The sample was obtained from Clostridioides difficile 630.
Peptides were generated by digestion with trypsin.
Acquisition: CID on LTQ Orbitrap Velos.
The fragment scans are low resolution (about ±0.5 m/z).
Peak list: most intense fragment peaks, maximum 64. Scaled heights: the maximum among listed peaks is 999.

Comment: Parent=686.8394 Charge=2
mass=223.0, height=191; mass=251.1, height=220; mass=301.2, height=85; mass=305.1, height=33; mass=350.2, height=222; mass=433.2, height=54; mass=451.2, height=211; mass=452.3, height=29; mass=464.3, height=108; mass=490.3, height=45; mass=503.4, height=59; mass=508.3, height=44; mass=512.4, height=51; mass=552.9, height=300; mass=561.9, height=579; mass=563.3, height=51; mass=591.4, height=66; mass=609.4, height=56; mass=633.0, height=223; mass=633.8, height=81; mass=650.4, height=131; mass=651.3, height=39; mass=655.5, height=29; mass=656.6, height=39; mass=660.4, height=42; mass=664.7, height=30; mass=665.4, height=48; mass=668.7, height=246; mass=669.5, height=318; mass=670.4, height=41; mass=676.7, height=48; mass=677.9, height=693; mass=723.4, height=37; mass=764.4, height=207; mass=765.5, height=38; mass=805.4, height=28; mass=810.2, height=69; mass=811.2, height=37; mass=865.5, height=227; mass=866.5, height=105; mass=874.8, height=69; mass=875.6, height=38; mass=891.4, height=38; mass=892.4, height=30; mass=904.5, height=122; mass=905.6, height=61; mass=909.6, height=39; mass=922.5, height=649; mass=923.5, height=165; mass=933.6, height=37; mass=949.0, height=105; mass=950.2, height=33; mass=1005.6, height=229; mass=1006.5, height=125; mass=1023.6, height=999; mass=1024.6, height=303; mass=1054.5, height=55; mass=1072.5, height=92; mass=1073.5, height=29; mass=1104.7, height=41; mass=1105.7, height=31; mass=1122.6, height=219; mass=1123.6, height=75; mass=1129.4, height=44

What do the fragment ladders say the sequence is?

Since the precursor at m/z 686.8394 has charge 2+, its neutral mass is 1371.664 Da.

Starting from water plus a proton (19.018), the y series reads from the C-terminus:
y? 301.2: +282.2 = a gap, not read here
y? 464.3: +163.1 = Y
y? 563.3: +99.0 = V
y? 650.4: +87.1 = S
y? 764.4: +114.0 = N
y? 865.5: +101.1 = T
y? 922.5: +57.0 = G
y? 1023.6: +101.1 = T
y? 1122.6: +99.0 = V
The gap from the last y ion to the whole peptide (MH+) is 250.1, which corresponds to a mass that would fit C + F, or C + M(+15.99), or H + L/I, or S + Y

The b ions, taken from the N-terminus, build up from a proton (1.007):
b2 251.1: +250.1 = a mass that would fit C + F, or C + M(+15.99), or H + L/I, or S + Y
b3 350.2: +99.1 = V
b4 451.2: +101.0 = T
b5 508.3: +57.1 = G
b6 609.4: +101.1 = T
b7 723.4: +114.0 = N
b8 810.2: +86.8 = S
b9 909.6: +99.4 = V
b10 1072.5: +162.9 = Y
b11 1129.4: +56.9 = G
From the last b ion to the whole peptide (MH+, less water): 225.3 = a mass that would fit K/Q + P

Partial sequence: [250.1 Da]VTGTNSVYG[225.3 Da].

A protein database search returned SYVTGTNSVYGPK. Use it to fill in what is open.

- SY: calculated 250.095, observed 250.1
- PK: calculated 225.148, observed 225.3
Its calculated mass is 1371.667 Da, and the precursor gives 1371.664.

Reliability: 99%
Peak assignments:
223.0: a2+
251.1: b2+
301.2: y3+
350.2: b3+
451.2: b4+
452.3: b4+ iso1
464.3: y4+
490.3: b5-H2O+
508.3: b5+
512.4: y10++
552.9: y11-H2O++
561.9: y11++
563.3: y5+
591.4: b6-H2O+
609.4: b6+
650.4: y6+
651.3: y6+ iso1
677.9: prec-H2O++
723.4: b7+
764.4: y7+
765.5: y7+ iso1
810.2: b8+
811.2: b8+ iso1
865.5: y8+
866.5: y8+ iso1
891.4: b9-H2O+
904.5: y9-H2O+
905.6: y9-H2O+ iso1
909.6: b9+
922.5: y9+
923.5: y9+ iso1
1005.6: y10-H2O+
1023.6: y10+
1024.6: y10+ iso1
1054.5: b10-H2O+
1072.5: b10+
1073.5: b10+ iso1
1122.6: y11+
1123.6: y11+ iso1
1129.4: b11+